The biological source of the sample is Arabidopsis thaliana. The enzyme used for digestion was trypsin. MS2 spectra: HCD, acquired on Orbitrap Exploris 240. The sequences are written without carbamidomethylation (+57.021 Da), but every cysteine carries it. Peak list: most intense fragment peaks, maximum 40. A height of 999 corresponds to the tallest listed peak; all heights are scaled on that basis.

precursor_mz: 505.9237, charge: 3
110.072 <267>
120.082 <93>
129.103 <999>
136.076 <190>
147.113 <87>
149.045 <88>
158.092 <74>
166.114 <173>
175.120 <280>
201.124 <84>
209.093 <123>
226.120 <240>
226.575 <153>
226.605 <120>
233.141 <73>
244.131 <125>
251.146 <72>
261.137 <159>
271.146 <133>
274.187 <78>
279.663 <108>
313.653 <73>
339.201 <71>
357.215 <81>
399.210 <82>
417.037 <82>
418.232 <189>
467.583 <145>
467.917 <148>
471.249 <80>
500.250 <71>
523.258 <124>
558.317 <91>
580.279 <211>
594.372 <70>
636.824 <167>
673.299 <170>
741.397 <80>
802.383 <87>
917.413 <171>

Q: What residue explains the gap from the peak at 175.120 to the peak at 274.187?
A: The spacing of 99.067 matches valine (V), whose residue mass is 99.068.

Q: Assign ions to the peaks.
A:
y1 175.120
y2 274.187
y4 558.317
y4^2+ 279.663
y6 802.383
y7 917.413
y8^2+ 523.258
y9^2+ 580.279
y10^2+ 636.824
y11^3+ 467.583
b2 244.131
b3 357.215
y1-NH3 158.092
y4-NH3^2+ 271.146
b2-H2O 226.120
b3-H2O 339.201
parent-NH3^3+ 500.250
H immonium 110.072
F immonium 120.082
y11^3+ 13C 467.917

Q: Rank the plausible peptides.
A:
#1 DKINKDDEFHVR (firm, 99%)